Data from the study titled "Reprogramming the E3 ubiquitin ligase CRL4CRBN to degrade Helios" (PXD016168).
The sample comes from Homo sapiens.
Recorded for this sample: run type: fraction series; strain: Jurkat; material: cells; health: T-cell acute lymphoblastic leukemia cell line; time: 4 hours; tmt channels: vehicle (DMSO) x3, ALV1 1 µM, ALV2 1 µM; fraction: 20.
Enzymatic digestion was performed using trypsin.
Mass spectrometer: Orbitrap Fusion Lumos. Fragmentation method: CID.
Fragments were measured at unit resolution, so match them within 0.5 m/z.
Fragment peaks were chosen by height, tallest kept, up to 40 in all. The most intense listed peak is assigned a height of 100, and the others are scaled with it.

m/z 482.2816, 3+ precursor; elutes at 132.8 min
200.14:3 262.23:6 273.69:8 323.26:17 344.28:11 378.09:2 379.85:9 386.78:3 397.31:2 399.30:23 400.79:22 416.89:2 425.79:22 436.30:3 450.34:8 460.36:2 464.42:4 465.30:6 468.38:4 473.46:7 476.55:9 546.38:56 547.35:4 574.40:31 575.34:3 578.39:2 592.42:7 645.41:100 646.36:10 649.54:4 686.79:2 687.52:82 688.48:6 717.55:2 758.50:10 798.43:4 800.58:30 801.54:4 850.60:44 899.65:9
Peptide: [+229.1629]-VMNLIVFHSR
How sure: 99%
Chemical formula: C63[13C]4H110N17[15N]O15S; Theoretical neutral mass: 1443.8223 Da; Precursor mass error: +0.4 ppm; Explained intensity: 81%; Backbone bonds with an ion: 7 of 9; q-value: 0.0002; Observed mass: 1443.823 Da; Order not fixed by the main ion series: V1-M2, S9-R10
Ion assignments: y(3)++ at 200.14; y(2) at 262.23; y(4)++ at 273.69; y(5)++ at 323.26; b(4)++ at 344.28; y(6)++ at 379.85; y(3) at 399.30; b(5)++ at 400.79; y(7)++ at 436.30; b(6)++ at 450.34; b(2) at 460.36; parent-H2O+++ at 476.55; y(4) at 546.38; y(4) 13C at 547.35; b(3) at 574.40; b(3) 13C at 575.34; b(8)++ at 592.42; y(5) at 645.41; y(5) 13C at 646.36; b(4) at 687.52; b(4) 13C at 688.48; y(6) at 758.50; b(5) at 800.58; b(5) 13C at 801.54; b(6) at 899.65